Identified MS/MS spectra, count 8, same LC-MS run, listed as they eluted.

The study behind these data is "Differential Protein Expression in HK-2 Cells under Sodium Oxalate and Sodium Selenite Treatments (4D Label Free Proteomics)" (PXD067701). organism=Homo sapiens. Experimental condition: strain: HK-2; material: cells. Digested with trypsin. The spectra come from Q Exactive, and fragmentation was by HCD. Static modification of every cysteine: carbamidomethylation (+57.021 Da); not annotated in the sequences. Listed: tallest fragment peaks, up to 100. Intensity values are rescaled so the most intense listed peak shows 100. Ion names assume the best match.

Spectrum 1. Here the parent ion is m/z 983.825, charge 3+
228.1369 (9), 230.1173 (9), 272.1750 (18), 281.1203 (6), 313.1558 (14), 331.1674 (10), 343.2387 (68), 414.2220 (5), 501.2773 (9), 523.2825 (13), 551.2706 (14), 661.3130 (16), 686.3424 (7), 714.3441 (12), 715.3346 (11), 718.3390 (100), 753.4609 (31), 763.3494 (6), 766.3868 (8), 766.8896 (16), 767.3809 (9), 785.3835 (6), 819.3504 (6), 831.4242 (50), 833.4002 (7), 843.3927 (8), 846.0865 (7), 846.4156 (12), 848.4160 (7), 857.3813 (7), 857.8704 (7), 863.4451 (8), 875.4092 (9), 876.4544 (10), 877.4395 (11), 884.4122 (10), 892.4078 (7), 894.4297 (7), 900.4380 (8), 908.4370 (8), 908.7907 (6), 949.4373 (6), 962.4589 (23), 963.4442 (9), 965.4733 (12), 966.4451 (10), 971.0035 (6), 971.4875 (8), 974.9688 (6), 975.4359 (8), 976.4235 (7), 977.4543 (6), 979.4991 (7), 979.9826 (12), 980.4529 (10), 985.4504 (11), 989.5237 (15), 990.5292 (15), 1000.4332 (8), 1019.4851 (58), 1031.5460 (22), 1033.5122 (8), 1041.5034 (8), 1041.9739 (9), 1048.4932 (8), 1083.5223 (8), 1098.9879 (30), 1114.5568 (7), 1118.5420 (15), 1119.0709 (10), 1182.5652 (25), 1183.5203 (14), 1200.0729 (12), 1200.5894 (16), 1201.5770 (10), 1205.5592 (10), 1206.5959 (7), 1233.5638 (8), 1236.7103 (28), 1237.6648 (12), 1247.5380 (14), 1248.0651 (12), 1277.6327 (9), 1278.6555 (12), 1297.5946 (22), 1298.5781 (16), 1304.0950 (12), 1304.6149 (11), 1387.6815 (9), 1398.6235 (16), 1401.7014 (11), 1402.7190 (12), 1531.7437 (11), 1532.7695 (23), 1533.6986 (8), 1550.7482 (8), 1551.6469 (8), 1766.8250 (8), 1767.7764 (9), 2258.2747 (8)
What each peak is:
343.24,y3
753.46,y7
1236.71,y12
1118.54,y21^2+
1200.07,y22^2+
846.09,y23^3+
228.14,b2
414.22,b3
551.27,b4
714.34,b5
785.38,b6
1201.58,b10
857.38,b14^2+
949.44,b16^2+
1041.50,b18^2+
1098.99,b19^2+
1247.54,b22^2+
1304.10,b23^2+
767.38,b6-H2O
976.42,b17-NH3^2+
523.28,a4
686.34,a5
846.42,y23^3+ 13C
Best match: INWHYADSLTQCSHPSAIDPEAIPVK [90%]
Intensity explained: 26%; Precursor neutral mass: 2948.453 Da; Order taken from the database: I1-N2, D7-T10, Q11-H14, P15-S16, A17-I18, P20-A22, P24-K26

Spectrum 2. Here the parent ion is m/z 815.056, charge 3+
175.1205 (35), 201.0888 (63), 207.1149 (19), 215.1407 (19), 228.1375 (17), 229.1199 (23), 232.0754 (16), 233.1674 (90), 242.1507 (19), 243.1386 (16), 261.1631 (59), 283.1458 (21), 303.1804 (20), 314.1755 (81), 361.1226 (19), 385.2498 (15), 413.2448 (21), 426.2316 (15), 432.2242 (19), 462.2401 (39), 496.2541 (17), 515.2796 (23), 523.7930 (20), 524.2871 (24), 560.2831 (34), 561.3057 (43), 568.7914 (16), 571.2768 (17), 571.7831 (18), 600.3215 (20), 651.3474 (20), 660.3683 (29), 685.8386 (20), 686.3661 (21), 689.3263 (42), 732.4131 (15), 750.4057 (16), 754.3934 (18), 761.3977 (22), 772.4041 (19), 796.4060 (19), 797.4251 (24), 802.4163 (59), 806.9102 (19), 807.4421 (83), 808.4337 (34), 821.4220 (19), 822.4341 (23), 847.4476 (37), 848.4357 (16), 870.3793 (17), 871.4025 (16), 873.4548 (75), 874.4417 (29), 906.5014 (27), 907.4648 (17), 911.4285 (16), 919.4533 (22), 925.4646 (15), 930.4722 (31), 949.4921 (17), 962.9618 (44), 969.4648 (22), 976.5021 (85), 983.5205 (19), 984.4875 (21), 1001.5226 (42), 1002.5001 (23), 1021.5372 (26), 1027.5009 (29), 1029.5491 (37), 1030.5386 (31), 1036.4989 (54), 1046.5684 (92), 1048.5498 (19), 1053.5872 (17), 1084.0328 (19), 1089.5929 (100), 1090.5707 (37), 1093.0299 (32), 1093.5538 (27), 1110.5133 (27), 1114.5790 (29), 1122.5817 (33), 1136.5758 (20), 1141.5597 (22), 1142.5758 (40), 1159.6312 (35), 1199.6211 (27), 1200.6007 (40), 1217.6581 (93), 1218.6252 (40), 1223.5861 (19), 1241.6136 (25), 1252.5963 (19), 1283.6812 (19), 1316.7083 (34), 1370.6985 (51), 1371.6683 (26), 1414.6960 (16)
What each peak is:
175.12,y1
303.18,y2
432.22,y3
560.28,y4
689.33,y5
802.42,y6
873.45,y7
1001.52,y8
870.38,b7
984.49,y8-NH3
Best match: FQDTSQYVCAELQALEQEQR [90%]
Intensity explained: 12%; Precursor neutral mass: 2442.146 Da; Order taken from the database: F1-Y7, V8-L12

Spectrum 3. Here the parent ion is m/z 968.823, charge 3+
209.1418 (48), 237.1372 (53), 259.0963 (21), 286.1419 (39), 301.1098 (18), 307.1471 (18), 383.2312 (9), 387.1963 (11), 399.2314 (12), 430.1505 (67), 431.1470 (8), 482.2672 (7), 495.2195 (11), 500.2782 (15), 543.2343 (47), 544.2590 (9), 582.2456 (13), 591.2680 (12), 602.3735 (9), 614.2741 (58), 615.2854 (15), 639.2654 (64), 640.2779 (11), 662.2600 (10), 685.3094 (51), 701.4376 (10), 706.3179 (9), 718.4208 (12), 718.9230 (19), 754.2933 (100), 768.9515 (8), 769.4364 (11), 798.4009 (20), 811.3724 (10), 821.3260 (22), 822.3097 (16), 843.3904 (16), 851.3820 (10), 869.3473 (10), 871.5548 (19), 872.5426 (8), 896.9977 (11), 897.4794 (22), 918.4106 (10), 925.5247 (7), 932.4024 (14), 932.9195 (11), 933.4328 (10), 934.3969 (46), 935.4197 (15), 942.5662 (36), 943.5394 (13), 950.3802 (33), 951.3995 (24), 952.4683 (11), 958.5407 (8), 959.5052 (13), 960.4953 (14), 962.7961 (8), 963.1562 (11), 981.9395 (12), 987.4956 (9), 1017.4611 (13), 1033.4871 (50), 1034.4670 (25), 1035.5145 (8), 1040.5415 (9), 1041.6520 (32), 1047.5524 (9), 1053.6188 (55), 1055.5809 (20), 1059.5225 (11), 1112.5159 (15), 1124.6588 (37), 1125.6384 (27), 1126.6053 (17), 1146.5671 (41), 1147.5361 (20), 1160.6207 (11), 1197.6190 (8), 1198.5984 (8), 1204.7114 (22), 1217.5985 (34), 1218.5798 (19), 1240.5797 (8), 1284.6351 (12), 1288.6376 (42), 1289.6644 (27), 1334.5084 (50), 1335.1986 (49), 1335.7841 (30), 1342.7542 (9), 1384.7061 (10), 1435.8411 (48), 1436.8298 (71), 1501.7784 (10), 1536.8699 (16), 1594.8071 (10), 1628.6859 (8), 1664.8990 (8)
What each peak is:
602.37,y6
701.44,y7
871.55,y9
942.57,y10
1041.65,y11
1204.71,y12
1501.78,y14
1664.90,y15
897.00,y16^2+
1047.55,y18^2+
237.14,b2
811.37,b7
1240.58,b10
932.40,b14^2+
981.94,b15^2+
1017.46,b16^2+
209.14,a2
962.80,precursor-H2O^3+
963.16,precursor-NH3^3+
Best match: HVTSEQEWDKYCHYVAGLVGIGLSR [90%]
Intensity explained: 16%; Precursor neutral mass: 2903.447 Da; Order taken from the database: H1-V2, T3-E7, W8-D9, C12-H13, G17-L18, G20-R25

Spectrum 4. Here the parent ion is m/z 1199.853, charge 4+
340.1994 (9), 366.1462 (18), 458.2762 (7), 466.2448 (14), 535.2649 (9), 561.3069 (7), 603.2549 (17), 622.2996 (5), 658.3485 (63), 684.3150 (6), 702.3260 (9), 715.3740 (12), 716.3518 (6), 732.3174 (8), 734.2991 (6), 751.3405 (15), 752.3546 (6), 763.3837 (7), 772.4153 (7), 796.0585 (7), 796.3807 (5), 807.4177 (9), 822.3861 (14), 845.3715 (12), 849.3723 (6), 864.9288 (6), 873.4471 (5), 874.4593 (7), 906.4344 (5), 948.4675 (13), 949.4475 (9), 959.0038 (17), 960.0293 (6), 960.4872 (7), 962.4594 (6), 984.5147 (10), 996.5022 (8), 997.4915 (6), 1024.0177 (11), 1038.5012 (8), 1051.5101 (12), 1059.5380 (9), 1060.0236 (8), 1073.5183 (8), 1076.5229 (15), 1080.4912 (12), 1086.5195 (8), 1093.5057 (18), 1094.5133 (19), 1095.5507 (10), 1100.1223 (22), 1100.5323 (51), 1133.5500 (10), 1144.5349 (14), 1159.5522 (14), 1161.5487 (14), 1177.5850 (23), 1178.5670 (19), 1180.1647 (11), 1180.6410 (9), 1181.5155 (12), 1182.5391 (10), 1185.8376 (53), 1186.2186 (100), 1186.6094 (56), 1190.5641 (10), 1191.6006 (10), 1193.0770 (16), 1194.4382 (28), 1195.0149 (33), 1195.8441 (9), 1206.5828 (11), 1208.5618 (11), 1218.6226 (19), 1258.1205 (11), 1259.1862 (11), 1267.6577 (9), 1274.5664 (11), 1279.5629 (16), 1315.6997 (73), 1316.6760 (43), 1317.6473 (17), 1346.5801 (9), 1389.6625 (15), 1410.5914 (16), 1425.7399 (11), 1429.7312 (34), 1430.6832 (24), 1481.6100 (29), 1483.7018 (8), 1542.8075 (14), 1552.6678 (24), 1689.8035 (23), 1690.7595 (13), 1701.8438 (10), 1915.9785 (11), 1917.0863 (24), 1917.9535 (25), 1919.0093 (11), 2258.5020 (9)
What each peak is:
466.24,y3
984.51,y7
1218.62,y9
1315.70,y10
658.35,y10^2+
1429.73,y11
715.37,y11^2+
1542.81,y12
996.50,y16^2+
1206.58,y19^2+
1316.68,y33^3+
702.33,b6
849.37,b7
948.47,b8
1076.52,b9
1177.59,b10
807.42,b14^2+
864.93,b15^2+
1086.52,b19^2+
1193.08,b21^2+
763.38,y12-NH3^2+
1915.98,y32-H2O^2+
684.32,b6-H2O
1159.55,b10-H2O
1258.12,b22-NH3^2+
340.20,internal PNK
Best match: TFTSQHFVQTPNKPDVTNENVFCIYQSAINPPHYELIYQR [90%]
Intensity explained: 29%; Precursor neutral mass: 4795.383 Da; Order taken from the database: T1-H6, P11-P14, V16-E19, N20-V21, F22-I24, Y25-A28, P32-H33, Y34-I37, Y38-R40

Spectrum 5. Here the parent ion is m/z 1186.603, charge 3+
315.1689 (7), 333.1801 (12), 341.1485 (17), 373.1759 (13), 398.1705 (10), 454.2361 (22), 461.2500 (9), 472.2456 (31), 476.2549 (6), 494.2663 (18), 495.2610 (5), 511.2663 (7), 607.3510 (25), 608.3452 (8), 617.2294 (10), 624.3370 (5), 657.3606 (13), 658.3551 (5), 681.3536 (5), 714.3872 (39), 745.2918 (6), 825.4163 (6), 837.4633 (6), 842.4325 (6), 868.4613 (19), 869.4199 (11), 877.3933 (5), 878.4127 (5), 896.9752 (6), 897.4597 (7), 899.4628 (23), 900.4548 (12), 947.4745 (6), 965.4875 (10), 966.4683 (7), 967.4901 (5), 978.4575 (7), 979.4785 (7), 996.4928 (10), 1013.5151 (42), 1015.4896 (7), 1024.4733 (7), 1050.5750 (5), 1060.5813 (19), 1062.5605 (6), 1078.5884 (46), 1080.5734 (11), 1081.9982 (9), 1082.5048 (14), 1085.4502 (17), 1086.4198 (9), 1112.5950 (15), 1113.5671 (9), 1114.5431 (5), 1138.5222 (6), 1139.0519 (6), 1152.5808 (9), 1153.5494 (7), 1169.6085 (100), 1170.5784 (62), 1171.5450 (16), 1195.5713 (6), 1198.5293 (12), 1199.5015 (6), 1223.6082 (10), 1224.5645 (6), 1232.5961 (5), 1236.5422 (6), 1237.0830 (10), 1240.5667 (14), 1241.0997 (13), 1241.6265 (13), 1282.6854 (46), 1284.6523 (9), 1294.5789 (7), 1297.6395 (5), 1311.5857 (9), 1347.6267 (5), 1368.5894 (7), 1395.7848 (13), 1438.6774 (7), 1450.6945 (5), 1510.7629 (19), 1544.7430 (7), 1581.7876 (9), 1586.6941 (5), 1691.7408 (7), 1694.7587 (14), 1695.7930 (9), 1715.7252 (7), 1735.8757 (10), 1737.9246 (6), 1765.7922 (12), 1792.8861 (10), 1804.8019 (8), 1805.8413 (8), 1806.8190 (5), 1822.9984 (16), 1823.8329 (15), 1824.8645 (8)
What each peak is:
333.18,y3
657.36,y6
714.39,y7
842.43,y8
899.46,y9
1013.52,y10
1112.60,y11
1169.61,y12
1282.69,y13
1395.78,y14
1510.76,y15
1735.88,y18
868.46,y18^2+
1792.89,y19
896.98,y19^2+
1240.57,y26^2+
373.18,b3
472.25,b4
965.49,b9
1078.59,b10
1024.47,b21^2+
1082.00,b22^2+
1138.52,b23^2+
1223.61,b25^2+
315.17,y3-H2O
825.42,y8-NH3
996.49,y10-NH3
1152.58,y12-NH3
454.24,b4-H2O
947.47,b9-H2O
1060.58,b10-H2O
1805.84,b18-NH3
1015.49,b21-H2O^2+
341.15,internal DAGP
494.27,internal PGPLE
607.35,internal PGPLEI
617.23,internal PSGMED
1082.50,b22^2+ 13C
Best match: EDKVPGPLEIPSGMEDAGPGADIIGVNGQGPNLEGK [90%]
Intensity explained: 56%; Precursor neutral mass: 3556.787 Da; Order taken from the database: E1-K3, P5-E9, P11-A17, P19-A21, P31-L33, E34-K36

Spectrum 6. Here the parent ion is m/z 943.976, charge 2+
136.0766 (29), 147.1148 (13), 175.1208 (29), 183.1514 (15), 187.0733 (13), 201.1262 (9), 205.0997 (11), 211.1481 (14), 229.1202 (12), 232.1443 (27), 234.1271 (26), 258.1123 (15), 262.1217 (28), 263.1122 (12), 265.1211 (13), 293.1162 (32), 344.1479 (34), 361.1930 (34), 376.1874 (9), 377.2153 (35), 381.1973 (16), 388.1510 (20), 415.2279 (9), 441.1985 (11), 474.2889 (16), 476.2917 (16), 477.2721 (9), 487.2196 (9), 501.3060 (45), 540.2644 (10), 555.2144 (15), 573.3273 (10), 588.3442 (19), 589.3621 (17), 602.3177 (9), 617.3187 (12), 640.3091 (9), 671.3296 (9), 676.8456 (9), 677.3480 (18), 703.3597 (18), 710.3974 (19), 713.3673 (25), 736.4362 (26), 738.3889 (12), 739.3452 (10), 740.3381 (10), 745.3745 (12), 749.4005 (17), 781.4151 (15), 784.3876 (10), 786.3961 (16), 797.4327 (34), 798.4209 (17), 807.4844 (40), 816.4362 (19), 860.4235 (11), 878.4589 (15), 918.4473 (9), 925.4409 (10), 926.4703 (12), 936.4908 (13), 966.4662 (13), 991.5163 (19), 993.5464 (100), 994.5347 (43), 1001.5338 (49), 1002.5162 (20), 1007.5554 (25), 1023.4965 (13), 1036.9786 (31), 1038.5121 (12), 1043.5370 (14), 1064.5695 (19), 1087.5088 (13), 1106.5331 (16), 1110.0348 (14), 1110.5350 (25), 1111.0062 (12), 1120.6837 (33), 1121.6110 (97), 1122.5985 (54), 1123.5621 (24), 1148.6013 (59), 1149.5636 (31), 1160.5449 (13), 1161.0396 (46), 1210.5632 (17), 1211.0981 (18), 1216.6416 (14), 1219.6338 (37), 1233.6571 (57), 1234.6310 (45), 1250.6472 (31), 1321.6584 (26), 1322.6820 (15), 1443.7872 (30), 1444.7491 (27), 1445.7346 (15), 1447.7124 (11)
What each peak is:
147.11,y1
501.31,y5
588.34,y6
703.36,y7
816.44,y8
1001.53,y10
1148.60,y11
1219.63,y12
293.12,b2
555.21,b4
739.35,b6
798.42,y8-H2O
265.12,a2
136.08,imm(Y)
Best match: YEFDLAFGQLDSPGSLK [99%]
Intensity explained: 17%; Precursor neutral mass: 1885.937 Da; Order taken from the database: Y1-E2, F3-D4, G8-Q9, P13-L16

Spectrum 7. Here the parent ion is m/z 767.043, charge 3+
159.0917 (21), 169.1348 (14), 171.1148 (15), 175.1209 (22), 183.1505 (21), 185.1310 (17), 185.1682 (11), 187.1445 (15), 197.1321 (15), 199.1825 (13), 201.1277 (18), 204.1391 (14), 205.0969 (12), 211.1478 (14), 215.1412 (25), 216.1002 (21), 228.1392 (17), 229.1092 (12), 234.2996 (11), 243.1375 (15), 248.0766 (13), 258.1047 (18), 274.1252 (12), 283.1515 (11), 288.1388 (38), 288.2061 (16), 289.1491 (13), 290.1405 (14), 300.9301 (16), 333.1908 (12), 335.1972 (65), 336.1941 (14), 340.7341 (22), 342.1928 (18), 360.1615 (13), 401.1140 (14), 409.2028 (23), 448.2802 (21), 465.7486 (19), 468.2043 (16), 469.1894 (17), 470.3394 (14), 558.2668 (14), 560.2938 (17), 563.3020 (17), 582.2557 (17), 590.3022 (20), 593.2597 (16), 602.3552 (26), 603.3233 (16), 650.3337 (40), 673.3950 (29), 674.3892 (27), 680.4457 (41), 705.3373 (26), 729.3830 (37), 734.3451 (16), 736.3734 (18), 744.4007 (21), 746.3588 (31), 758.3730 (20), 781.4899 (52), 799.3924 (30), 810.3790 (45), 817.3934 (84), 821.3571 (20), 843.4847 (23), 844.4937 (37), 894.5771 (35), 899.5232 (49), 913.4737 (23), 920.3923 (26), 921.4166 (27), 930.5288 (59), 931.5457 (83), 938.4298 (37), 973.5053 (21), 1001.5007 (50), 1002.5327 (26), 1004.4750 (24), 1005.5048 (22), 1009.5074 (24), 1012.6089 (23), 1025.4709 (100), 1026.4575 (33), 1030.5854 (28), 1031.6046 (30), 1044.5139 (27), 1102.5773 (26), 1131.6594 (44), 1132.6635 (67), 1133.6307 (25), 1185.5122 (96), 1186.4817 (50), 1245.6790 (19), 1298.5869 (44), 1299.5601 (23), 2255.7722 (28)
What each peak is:
335.20,y3
448.28,y4
563.30,y5
650.33,y6
810.38,y7
938.43,y8
1025.47,y9
1185.51,y10
593.26,y10^2+
1298.59,y11
258.10,b2
746.36,b6
817.39,b7
1001.50,b9
159.09,y3-H2O^2+
921.42,y8-NH3
582.26,b5-NH3
799.39,b7-H2O
560.29,internal PMLFA
Best match: QEPMLFALAICSQCSDISTK [99%]
Intensity explained: 29%; Precursor neutral mass: 2298.107 Da; Order taken from the database: Q1-E2, P3-F6, L8-A9, S18-K20

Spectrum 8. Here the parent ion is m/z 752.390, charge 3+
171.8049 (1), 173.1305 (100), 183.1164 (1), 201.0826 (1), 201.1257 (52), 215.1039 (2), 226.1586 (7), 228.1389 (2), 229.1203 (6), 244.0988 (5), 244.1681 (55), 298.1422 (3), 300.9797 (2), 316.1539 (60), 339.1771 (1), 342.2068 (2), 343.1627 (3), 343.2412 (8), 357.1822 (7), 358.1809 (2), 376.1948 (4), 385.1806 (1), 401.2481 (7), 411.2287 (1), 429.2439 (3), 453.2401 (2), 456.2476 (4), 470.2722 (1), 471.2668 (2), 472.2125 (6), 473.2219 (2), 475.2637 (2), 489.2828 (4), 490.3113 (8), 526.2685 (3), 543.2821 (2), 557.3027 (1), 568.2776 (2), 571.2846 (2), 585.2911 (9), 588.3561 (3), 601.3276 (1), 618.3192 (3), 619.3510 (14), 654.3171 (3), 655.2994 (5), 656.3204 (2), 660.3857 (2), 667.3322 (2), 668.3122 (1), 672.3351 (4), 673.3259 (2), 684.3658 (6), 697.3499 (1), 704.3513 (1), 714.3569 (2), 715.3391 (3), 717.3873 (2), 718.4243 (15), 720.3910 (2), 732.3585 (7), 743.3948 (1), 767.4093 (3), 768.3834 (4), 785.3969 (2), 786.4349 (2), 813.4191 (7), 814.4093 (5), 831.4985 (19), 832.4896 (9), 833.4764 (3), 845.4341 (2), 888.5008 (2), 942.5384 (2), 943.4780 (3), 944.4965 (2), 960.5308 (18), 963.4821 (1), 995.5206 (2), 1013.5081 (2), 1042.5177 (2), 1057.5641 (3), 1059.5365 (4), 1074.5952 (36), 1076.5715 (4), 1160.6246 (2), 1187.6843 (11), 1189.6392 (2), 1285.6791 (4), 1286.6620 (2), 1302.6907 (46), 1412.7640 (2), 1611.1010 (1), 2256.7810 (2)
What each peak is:
471.27,y4
684.37,y6
944.50,y8
714.36,y12^2+
357.18,b3
456.25,b4
358.18,b6^2+
656.32,b11^2+
767.41,y7-CH4SO
339.18,b3-H2O
697.35,b6-H2O
704.35,b12-NH3^2+
Best match: EARVCVICHSVLM(ox)NVAQPR [90%]
Intensity explained: 5%; Precursor neutral mass: 2254.148 Da; Order taken from the database: E1-R3, C5-V6, C8-V11, L12-M13, N14-V15, A16-R19